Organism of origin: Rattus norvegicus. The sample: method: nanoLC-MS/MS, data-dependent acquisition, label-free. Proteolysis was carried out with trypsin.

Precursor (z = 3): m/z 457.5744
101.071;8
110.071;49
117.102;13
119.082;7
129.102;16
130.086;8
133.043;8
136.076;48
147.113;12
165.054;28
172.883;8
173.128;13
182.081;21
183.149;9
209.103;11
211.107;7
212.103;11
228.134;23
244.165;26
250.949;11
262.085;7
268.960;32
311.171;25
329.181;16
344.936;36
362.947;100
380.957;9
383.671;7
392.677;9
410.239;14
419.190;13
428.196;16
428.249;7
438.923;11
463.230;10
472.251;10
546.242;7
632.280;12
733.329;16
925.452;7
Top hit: VQTVPLTC(cam)NNPK
Confidence: 99%
Molecular formula: C58H99N17O19S | Mass error: -0.7 ppm | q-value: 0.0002 | Order not shown by the fragments: V1-Q2, P5-L6
Identified fragments: 101.071 = immonium Q | 129.102 = y1-H2O | 130.086 = y1-NH3 | 133.043 = immonium C(cam) | 147.113 = y1 | 211.107 = b2-NH3 | 228.134 = b2 | 244.165 = y2 | 311.171 = b3-H2O | 329.181 = b3 | 410.239 = b4-H2O | 428.249 = b4 | 463.230 = y8-H2O(2+) | 472.251 = y4 | 632.280 = y5 | 733.329 = y6 | 925.452 = y8-H2O